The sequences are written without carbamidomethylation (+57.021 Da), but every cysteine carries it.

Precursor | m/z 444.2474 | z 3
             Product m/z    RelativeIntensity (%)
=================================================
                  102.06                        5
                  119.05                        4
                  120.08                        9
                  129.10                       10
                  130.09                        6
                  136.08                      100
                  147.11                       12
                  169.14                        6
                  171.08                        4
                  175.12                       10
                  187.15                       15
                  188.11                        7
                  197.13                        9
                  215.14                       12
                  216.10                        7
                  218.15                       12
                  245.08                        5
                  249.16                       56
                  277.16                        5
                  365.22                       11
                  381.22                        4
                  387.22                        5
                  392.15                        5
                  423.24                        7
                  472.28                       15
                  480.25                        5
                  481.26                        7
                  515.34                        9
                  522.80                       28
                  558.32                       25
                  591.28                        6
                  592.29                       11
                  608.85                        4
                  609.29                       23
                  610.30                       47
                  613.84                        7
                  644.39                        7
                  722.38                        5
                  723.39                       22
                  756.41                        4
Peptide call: NTATGILEEARR [good]
Modified residues: none
Formula: C54H95N19O20
Calculated monoisotopic mass: 1329.7001 Da
Precursor error: +15.2 ppm
Backbone bonds with an ion: 6 of 11
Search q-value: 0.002
Source protein: Ribonuclease Y (rny, A0AAW8RCZ2)
Organism: Carnobacterium divergens
Measured neutral mass: 1329.720 Da
Order taken from the database: G5-I6, L7-R11
Matched peaks:
102.06 Imm-E
175.12 y1
188.11 a2
216.10 b2
387.22 y6++
472.28 y8++
522.80 y9++
558.32 y10++
608.85 y11++
756.41 y6-NH3

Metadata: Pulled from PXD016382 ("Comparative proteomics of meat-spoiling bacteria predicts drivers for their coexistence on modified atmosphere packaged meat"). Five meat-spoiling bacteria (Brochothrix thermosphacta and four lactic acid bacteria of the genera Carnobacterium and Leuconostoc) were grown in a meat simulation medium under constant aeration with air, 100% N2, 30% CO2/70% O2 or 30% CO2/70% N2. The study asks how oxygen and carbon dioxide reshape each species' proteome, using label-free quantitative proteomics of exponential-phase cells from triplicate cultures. Recorded for this sample: material: bacterial cells; medium: meat simulation medium; time: exponential growth phase. The digestion used trypsin. MS2 spectra: HCD, acquired on Q Exactive HF-X.